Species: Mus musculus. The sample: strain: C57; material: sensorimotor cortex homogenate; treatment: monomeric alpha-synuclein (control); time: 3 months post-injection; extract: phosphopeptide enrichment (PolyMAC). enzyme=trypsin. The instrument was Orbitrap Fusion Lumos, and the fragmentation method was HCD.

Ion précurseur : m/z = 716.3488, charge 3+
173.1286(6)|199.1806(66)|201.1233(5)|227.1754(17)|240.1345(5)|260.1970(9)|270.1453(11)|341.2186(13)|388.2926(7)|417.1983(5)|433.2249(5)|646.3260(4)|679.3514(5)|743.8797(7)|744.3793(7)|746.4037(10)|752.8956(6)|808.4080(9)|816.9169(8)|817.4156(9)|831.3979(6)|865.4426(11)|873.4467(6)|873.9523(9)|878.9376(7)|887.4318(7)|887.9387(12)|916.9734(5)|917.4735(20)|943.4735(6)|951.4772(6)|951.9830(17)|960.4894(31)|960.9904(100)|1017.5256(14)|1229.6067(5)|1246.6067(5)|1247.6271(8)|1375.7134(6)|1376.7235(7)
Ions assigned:
341.2186,y3
433.2249,y9 2+
679.3514,y14-H3PO4 2+
865.4426,y9
951.9830,b19-H3PO4 2+
Match: IPAKTT(+79.97)PSPKT(+79.97)PPGSGEPPK
How sure: long shot, 20%
Close rivals: IPAKTTPS(+79.97)PKT(+79.97)PPGSGEPPK - long shot, 15%; IPAKTT(+79.97)PS(+79.97)PKTPPGSGEPPK - long shot, 10%; IPAKT(+79.97)TPSPKT(+79.97)PPGSGEPPK - long shot, 10%; another sequence or form - toss-up, 45%
Positional isomers that this scan does not fully resolve.
Precursor neutral mass: 2146.025 Da